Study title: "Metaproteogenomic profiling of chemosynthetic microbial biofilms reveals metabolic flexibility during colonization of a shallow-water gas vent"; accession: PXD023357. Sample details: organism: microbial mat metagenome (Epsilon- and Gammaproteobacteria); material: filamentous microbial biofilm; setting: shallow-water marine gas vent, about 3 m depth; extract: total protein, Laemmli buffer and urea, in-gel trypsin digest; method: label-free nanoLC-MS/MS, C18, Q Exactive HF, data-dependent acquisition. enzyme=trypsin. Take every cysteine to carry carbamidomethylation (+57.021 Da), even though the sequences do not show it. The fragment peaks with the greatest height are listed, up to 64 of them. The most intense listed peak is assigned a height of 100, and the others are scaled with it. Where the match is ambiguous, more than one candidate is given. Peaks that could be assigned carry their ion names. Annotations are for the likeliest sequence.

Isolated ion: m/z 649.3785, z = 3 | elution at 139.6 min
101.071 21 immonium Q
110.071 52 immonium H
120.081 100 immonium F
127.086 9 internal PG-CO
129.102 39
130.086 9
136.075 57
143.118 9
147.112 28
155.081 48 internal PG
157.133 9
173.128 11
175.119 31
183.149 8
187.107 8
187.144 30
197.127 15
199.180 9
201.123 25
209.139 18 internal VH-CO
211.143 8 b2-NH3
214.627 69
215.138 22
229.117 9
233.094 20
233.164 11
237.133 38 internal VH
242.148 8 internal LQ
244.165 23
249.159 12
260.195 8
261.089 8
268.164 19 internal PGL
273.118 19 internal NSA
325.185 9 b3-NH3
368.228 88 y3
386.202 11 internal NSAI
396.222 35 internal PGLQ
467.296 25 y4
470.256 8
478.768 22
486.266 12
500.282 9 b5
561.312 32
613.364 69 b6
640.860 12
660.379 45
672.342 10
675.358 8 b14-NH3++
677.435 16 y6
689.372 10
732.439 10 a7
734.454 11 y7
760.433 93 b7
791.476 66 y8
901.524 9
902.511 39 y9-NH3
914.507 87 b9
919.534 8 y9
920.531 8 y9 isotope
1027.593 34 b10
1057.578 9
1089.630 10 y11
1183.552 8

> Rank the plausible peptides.
- KVNSAIFPGLQGGPLVHVI (0.99)

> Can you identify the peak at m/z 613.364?
The peak at m/z 613.364 comes from b6, that is, the first 6 residues (KVNSAI), charge 1+.